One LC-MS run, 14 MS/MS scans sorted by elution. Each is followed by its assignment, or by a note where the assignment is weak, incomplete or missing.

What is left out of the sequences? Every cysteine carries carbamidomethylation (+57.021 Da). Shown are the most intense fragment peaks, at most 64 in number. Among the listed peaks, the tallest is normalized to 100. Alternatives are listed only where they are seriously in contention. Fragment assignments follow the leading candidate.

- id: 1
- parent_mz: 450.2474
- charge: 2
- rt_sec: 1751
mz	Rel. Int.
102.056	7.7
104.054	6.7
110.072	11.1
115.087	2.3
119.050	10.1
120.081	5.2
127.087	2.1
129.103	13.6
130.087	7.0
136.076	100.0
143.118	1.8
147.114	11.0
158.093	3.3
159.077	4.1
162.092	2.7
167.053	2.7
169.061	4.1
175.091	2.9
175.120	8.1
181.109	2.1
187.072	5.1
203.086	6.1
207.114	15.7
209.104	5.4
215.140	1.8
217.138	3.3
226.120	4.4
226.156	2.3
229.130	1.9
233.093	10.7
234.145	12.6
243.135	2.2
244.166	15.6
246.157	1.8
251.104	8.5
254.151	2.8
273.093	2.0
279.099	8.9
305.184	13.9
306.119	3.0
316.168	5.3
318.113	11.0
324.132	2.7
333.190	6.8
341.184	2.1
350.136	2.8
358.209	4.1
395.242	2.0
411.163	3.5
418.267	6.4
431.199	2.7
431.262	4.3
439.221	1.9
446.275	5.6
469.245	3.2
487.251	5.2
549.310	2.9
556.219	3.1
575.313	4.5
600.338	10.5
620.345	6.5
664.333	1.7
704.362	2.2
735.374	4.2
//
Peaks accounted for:
102.06	a1
129.10	y1-H2O
130.09	y1-NH3
147.11	y1
159.08	a2
169.06	b2-H2O
187.07	b2
226.16	y2-H2O
244.17	y2
341.18	y3-NH3
358.21	y3
469.25	y4-H2O
487.25	y4
600.34	y5
735.37	b7-H2O
Rank 1: EGILENPK - very strong, 98%
Theoretical neutral mass: 898.4760 Da; Observed mass: 898.480 Da; Order not shown by the fragments: E1-G2
Probably mixed in: HADSYAEEISAR (3+), giving y1 175.12, b2 209.10, y2 246.16, b3 324.13, y3 333.19, b4 411.16, y4 446.28, y5 575.31, y6 704.36

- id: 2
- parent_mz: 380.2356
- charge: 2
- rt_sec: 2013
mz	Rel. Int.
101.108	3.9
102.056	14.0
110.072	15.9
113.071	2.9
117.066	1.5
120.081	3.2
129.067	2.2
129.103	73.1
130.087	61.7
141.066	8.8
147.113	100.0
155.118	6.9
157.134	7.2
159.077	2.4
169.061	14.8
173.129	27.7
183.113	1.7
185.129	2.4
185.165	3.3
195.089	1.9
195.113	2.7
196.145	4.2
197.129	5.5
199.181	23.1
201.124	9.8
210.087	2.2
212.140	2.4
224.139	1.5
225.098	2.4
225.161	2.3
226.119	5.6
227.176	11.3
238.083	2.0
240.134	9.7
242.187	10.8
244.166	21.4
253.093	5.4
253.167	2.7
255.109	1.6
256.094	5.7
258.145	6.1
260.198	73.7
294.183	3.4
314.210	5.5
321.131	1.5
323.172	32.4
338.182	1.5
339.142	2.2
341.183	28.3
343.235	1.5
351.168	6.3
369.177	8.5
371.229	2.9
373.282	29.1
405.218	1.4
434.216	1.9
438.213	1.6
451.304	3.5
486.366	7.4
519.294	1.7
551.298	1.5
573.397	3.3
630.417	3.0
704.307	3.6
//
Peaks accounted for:
101.11	Imm-K
102.06	a1
129.10	y1-H2O
130.09	y1-NH3
147.11	y1
159.08	a2
169.06	b2-H2O
173.13	int. SL-CO
183.11	int. SL-H2O
199.18	int. LI-CO
201.12	int. SL
227.18	int. LI
240.13	int. GSL-H2O
242.19	y2-H2O
256.09	b3-H2O
258.15	int. GSL
260.20	y2
314.21	int. SLI
369.18	b4-H2O
371.23	precursor-H2O(2+)
373.28	y3
486.37	y4
573.40	y5
630.42	y6
Rank 1: EGSLILK - strong, 95%
Theoretical neutral mass: 758.4538 Da; Observed mass: 758.457 Da; Order not shown by the fragments: none

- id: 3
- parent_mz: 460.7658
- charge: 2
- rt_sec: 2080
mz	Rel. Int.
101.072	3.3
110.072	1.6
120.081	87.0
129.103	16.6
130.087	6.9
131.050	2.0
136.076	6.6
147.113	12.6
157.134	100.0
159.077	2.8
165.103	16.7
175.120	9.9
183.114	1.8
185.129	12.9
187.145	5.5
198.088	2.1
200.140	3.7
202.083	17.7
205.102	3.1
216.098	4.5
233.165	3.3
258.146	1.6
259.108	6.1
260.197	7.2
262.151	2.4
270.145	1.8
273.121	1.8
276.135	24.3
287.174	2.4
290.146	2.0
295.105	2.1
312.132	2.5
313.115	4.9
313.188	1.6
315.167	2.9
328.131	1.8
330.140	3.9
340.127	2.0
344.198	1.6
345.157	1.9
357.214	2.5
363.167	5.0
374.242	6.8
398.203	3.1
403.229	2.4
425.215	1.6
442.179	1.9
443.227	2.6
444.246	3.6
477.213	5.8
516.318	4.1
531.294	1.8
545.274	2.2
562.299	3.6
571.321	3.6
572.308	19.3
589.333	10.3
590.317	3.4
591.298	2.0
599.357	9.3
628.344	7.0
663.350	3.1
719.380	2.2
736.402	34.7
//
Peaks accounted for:
101.07	Imm-Q
120.08	Imm-F
129.10	y1-H2O
130.09	y1-NH3
147.11	y1
157.13	a2
185.13	b2
198.09	int. QS-H2O
202.08	int. SN
216.10	int. QS
260.20	y2
276.14	int. FQ
312.13	int. QSN-H2O
315.17	int. SNI
330.14	int. QSN
345.16	int. FQS-H2O
357.21	y3-NH3
363.17	int. FQS
374.24	y3
443.23	b4-NH3
444.25	y4-NH3
477.21	int. FQSN
571.32	y5-H2O
572.31	y5-NH3
589.33	y5
719.38	y6-NH3
736.40	y6
Rank 1: AIFQSNIK - strong, 90%
Theoretical neutral mass: 919.5127 Da; Observed mass: 919.517 Da; Order not shown by the fragments: A1-I2, Q4-S5
Probably mixed in: TGVM[+15.9949]LIDR (2+), giving b2 159.08, y1 175.12, b3 258.15, y2 290.15, y3 403.23, y4 516.32, y5 663.35

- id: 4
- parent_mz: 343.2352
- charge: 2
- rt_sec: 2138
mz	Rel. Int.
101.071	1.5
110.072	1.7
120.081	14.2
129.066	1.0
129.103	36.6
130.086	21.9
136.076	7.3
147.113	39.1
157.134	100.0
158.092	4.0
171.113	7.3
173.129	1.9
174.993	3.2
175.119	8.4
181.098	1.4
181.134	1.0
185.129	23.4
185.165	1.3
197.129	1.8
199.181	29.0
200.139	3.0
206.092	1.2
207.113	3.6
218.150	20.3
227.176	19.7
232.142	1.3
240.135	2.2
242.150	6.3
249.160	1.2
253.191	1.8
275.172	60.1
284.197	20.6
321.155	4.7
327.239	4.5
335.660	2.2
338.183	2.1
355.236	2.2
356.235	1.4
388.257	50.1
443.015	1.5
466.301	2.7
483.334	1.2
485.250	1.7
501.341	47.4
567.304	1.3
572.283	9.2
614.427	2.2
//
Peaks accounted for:
101.07	int. GA-CO
129.07	int. GA
129.10	y1-H2O
130.09	y1-NH3
147.11	y1
157.13	a2
171.11	int. LG
185.13	b2
199.18	int. LL-CO
200.14	y2-H2O
218.15	y2
227.18	int. LL
242.15	int. LGA
275.17	y3
284.20	int. LLG
355.24	int. LLGA
388.26	y4
501.34	y5
614.43	y6
Rank 1: ALLLGAK - strong, 95%
Theoretical neutral mass: 684.4534 Da; Observed mass: 684.456 Da; Order not shown by the fragments: none

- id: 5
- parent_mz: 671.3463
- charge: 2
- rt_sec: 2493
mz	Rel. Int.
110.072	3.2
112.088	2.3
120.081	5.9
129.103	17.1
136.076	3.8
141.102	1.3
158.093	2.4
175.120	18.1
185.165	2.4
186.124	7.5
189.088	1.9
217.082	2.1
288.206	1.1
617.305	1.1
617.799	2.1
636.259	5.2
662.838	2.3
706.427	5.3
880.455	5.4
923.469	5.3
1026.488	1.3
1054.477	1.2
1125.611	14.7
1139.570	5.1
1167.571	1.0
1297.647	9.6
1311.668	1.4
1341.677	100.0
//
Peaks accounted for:
112.09	Imm-R-NH3
120.08	Imm-F
158.09	y1-NH3
175.12	y1
288.21	y2
662.84	precursor-NH3(2+)
1026.49	a9
1054.48	b9
1139.57	a10
1167.57	b10
1341.68	precursor
Rank 1: SLFEQNFTSLR - very weak, 20%; or DREYVDYIIR - very weak, 20%
Observed mass: 1340.678 Da

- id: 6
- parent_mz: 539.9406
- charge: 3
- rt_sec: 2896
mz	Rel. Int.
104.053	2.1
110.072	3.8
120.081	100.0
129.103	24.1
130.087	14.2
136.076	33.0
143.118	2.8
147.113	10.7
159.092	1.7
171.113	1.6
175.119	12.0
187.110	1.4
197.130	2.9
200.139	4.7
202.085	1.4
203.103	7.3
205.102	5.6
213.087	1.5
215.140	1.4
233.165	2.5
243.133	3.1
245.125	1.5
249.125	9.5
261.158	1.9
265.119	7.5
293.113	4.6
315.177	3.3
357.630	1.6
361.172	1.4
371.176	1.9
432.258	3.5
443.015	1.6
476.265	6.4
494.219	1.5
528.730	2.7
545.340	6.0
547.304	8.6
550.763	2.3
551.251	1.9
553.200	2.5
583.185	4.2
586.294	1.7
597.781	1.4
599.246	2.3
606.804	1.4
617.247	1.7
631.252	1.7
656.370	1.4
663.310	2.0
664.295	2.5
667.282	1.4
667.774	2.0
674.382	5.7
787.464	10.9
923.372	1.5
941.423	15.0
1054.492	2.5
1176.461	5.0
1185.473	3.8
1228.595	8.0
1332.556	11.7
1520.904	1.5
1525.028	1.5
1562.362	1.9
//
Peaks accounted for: no ion series assigned
Rank 1: unidentified
Observed mass: 1616.800 Da

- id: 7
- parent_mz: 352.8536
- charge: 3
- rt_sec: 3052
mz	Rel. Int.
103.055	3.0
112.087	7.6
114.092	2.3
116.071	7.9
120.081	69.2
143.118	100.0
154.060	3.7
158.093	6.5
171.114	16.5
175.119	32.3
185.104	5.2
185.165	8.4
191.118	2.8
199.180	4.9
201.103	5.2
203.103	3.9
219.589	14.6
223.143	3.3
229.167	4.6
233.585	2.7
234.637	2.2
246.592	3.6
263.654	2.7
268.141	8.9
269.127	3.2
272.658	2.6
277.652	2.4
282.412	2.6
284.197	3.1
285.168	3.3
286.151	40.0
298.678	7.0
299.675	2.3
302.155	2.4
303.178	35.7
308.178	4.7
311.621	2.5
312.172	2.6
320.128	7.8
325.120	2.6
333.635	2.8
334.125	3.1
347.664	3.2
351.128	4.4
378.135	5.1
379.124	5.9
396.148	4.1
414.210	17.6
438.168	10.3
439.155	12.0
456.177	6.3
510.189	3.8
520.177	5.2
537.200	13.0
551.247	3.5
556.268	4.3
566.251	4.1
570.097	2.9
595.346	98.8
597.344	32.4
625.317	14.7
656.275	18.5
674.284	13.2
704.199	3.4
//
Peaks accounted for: no ion series assigned
Rank 1: unidentified
Observed mass: 1055.539 Da

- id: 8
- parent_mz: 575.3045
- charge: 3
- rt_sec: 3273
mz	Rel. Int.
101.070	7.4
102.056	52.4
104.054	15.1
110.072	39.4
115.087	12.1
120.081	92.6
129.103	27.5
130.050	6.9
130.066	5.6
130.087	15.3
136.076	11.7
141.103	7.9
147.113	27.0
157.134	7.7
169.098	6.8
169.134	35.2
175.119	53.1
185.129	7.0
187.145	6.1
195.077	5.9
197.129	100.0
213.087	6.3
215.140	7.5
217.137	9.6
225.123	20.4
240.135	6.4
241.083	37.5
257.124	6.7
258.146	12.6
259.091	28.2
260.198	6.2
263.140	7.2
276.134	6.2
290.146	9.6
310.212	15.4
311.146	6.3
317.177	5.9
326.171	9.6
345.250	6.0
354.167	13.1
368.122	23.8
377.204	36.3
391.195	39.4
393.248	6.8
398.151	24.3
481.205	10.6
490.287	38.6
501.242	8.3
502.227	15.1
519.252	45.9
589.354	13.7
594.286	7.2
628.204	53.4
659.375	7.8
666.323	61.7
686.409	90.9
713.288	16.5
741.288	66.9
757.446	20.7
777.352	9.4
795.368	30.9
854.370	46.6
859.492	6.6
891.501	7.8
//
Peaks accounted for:
104.05	Imm-M
120.08	Imm-F
129.10	y1-H2O
130.09	y1-NH3
147.11	y1
187.15	y3(2+)
260.20	y2
Rank 1: TAFIADDMLGTGGTLLK - very weak, 25%
Observed mass: 1722.892 Da

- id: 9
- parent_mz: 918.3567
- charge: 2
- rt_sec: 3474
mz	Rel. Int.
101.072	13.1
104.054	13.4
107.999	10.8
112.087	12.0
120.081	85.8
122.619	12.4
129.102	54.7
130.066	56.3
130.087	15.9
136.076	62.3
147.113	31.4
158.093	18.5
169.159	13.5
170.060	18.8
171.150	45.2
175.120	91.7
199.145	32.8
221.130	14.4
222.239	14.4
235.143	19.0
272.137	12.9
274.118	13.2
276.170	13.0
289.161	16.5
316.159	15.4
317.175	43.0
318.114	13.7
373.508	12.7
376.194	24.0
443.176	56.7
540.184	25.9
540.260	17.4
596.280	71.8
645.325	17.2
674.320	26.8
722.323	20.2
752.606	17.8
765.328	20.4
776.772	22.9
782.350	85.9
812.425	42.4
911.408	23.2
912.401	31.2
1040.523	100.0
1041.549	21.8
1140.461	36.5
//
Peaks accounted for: no ion series assigned
Rank 1: no reliable match
Observed mass: 1834.699 Da

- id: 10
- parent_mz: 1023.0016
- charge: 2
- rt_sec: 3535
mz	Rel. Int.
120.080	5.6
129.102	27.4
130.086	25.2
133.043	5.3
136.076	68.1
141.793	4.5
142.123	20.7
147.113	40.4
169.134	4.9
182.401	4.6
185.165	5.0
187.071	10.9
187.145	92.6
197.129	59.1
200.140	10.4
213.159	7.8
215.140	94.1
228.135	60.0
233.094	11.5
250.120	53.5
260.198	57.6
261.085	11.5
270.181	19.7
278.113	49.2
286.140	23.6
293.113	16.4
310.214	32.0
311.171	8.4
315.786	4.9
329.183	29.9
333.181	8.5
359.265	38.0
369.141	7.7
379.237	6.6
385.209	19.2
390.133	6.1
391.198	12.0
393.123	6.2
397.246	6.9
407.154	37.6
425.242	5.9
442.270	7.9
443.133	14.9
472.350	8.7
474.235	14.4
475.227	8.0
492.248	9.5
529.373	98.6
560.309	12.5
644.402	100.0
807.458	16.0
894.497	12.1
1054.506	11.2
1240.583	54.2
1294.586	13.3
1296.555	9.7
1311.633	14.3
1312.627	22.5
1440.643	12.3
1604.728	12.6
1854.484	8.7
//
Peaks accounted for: no ion series assigned
Rank 1: no reliable match
Observed mass: 2043.989 Da

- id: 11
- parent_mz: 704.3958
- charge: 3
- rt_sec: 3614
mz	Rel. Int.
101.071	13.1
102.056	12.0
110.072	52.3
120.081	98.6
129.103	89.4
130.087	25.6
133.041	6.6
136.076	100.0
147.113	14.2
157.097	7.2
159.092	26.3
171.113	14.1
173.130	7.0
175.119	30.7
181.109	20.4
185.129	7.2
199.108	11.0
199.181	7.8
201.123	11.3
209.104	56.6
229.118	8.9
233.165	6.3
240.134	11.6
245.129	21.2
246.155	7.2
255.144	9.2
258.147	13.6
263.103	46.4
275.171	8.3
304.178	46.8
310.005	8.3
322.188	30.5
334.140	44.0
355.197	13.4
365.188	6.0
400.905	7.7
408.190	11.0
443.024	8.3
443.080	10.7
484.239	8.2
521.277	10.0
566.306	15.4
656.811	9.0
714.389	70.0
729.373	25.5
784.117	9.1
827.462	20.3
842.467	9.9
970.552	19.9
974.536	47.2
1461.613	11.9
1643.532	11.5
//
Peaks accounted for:
101.07	Imm-Q
102.06	Imm-E
110.07	Imm-H
120.08	Imm-F
129.10	y1-H2O
130.09	y1-NH3
136.08	Imm-Y
147.11	y1
181.11	a2
185.13	int. AL
201.12	int. EV-CO
209.10	b2
229.12	int. EV
245.13	int. PF
258.15	y2-NH3
275.17	y2
304.18	b3-H2O
322.19	b3
355.20	int. PEK
365.19	b6(2+)
408.19	int. PFY
484.24	int. PEKE
521.28	int. LPFY
566.31	b5
729.37	b6
842.47	b7
970.55	y8
Rank 1: HALPFYLLADPEKEVIQK - strong, 85%
Theoretical neutral mass: 2110.1463 Da; Observed mass: 2110.166 Da; Order not shown by the fragments: H1-A2, P4-F5, L8-D10, P11-I16

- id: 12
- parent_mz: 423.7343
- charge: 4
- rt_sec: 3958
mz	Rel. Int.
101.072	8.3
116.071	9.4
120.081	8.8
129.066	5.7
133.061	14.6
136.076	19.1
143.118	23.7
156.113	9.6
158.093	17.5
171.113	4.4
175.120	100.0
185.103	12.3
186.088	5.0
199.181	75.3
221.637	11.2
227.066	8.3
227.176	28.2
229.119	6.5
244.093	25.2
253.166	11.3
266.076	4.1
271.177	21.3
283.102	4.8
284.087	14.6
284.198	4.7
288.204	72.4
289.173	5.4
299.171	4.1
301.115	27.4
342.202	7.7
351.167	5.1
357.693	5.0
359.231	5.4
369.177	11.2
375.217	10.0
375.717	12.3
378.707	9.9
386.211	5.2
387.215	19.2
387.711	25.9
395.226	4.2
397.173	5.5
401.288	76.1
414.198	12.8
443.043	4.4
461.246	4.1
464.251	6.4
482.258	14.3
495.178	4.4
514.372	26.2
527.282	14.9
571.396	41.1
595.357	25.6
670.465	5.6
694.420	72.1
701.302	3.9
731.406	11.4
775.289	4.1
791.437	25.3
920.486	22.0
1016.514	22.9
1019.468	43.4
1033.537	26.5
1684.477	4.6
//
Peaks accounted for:
101.07	a1
120.08	Imm-F
136.08	Imm-Y
158.09	a2
175.12	y1
186.09	b2
271.18	a3
288.20	y2
299.17	b3
397.17	b4-NH3
414.20	b4
Rank 1: QGIDDGFLAPYKVLR - weak, 60%
Observed mass: 1690.908 Da

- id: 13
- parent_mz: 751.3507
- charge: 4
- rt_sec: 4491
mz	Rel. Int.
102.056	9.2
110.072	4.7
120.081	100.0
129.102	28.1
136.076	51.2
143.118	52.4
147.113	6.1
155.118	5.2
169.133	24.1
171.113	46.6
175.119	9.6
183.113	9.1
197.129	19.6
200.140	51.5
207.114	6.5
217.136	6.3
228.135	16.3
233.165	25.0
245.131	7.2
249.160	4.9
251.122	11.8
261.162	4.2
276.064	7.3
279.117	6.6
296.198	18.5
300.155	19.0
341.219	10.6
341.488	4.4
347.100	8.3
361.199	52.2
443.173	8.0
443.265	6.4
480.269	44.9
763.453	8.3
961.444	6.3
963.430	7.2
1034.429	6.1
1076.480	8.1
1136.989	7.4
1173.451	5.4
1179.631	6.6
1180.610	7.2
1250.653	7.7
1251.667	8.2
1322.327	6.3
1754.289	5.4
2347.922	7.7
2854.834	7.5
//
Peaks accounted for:
102.06	Imm-E
120.08	Imm-F
136.08	Imm-Y
175.12	y1
200.14	a2
228.14	b2
341.22	b3
347.10	int. CDA
361.20	y2
961.44	y8
1076.48	y9
Rank 1: NLLMFICDAYEEEKVADKGNADDWR - strong, 90%
Theoretical neutral mass: 3001.3586 Da; Observed mass: 3001.374 Da; Order not shown by the fragments: N1-L2, M4-A16, K18-D23

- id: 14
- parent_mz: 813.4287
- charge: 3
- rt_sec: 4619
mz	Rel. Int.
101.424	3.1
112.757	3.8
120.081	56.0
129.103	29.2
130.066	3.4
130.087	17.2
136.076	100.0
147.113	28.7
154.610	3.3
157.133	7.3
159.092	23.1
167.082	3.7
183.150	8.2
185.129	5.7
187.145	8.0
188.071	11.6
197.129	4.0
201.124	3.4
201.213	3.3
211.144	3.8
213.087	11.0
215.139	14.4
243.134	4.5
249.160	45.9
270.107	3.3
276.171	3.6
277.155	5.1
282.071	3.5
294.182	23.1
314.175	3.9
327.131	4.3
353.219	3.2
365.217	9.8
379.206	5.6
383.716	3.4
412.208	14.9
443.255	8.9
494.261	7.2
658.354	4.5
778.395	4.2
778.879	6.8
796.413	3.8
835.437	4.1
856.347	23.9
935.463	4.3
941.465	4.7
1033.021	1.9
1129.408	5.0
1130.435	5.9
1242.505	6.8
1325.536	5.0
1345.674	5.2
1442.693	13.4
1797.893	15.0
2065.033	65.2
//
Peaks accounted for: no ion series assigned
Rank 1: unassigned
Observed mass: 2437.264 Da

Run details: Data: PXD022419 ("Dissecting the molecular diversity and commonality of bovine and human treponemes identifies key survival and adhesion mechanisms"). Sample details: material: cell pellet. Protease used: trypsin. Spectra from Q Exactive.